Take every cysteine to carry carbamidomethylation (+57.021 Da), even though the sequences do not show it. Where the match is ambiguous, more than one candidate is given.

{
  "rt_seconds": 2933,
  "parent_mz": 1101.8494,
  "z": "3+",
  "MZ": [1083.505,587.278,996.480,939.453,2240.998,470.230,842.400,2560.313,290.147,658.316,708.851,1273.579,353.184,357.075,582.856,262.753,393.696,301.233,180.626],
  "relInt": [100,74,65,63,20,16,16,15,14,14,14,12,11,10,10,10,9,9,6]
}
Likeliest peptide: NQDEINKNVMSAFGLTDDQVSGPPSAPAEDR at M+1
Confidence in the match: 90%
PTMs: none
Molecular formula: C137H216N40O53S
Monoisotopic mass: 3301.5157 Da
Matched intensity: 79%
Cleavages seen: 8 of 30
Precursor neutral mass: 3302.526 Da (M+1 peak)
Order taken from the database: N1-K7, N8-S11, A12-V20, P23-S25, P27-E29, D30-R31
Explained peaks:
1083.505 → y11
587.278 → y5
996.480 → y10
939.453 → y9
470.230 → y9(2+)
842.400 → b7
290.147 → y2
658.316 → y6
1273.579 → b11
353.184 → internal-PPSA

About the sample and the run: The biological material was derived from Homo sapiens. Enzymatic digestion was performed using trypsin. Precursors were fragmented using HCD.